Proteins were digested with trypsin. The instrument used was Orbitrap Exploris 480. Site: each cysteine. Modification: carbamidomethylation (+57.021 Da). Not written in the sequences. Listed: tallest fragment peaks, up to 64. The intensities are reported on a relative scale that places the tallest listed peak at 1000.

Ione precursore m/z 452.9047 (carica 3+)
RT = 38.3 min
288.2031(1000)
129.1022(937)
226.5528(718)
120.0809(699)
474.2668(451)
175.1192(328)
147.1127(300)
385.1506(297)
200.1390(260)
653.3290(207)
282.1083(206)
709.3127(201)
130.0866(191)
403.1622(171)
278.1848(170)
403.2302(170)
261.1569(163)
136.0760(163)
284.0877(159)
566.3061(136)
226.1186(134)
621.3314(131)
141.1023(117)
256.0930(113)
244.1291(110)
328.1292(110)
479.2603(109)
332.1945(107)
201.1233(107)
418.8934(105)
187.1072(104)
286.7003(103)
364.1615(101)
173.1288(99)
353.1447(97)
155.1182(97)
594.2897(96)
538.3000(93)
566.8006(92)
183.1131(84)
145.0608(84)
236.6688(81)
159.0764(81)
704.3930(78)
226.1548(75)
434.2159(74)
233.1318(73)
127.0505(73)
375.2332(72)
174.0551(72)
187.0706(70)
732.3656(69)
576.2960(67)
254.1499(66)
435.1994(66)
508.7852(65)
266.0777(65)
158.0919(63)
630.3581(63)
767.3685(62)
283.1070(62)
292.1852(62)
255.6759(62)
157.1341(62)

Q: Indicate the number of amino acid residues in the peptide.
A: Number of residues: 11.

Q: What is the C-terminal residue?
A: Lysine, K.

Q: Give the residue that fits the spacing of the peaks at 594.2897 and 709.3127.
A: Gap 115.0230: aspartate (D), residue mass 115.0269.

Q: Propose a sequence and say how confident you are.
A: KKFLMDDFANK - secure, 99%

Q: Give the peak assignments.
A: imm(F) (120.0809), b2²⁺ (129.1022), y1-NH3 (130.0866), y1 (147.1127), y2-NH3 (244.1291), y2 (261.1569), y3 (332.1945), y4 (479.2603), y5 (594.2897), y6 (709.3127)